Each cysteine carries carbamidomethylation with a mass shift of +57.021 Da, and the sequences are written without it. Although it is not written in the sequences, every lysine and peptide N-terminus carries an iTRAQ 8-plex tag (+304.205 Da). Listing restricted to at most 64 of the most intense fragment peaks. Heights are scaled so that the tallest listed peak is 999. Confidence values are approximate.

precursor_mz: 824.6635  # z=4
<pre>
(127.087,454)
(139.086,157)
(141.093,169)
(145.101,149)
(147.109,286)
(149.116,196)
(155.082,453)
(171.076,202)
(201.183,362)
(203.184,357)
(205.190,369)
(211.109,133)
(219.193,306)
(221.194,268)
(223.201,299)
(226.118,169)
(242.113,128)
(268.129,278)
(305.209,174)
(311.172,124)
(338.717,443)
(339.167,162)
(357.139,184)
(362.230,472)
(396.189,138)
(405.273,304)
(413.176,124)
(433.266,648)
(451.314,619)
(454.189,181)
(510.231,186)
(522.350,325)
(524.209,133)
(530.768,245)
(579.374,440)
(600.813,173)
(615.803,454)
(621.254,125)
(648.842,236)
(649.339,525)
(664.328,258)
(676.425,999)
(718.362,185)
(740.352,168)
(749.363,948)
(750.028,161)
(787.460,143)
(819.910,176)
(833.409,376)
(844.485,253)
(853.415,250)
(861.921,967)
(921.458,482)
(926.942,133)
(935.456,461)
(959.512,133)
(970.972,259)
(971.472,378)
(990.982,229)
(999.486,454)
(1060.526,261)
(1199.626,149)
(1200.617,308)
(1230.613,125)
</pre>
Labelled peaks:
451.314	y1
522.350	y2
579.374	y3
676.425	y4
338.717	y4++
362.230	b1
433.266	b2
718.362	b5
1060.526	b8
530.768	b8++
1230.613	b10
615.803	b10++
664.328	b11++
749.363	b13++
833.409	b15++
861.921	b16++
935.456	b17++
970.972	b18++
999.486	b19++
787.460	y5-NH3
844.485	y6-NH3
959.512	y7-NH3
740.352	b13-H2O++
853.415	b16-NH3++
926.942	b17-NH3++
990.982	b19-NH3++
405.273	a2
127.087	GP-CO internal
155.082	GP internal
171.076	P[Oxidation]G internal
211.109	PP[Oxidation] internal
226.118	QP internal
242.113	AP[Oxidation]G internal
268.129	P[Oxidation]GP internal
339.167	P[Oxidation]GPA internal
357.139	AP[Oxidation]GD internal
396.189	P[Oxidation]GPAG internal
305.209	intact tag
971.472	b18++ 13C
Likeliest peptide: GAP[Oxidation]GDRGEP[Oxidation]GPP[Oxidation]GPAGFAGPPGADGQPGAK - 0.70

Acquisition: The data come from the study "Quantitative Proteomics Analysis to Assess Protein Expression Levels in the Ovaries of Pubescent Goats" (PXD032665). Material from Capra hircus was analysed. Sample conditions: strain: Anhui white goat; material: ovary; itraq mix: prepubertal and pubertal ovaries. Digestion: trypsin. Acquisition was done on Q Exactive HF.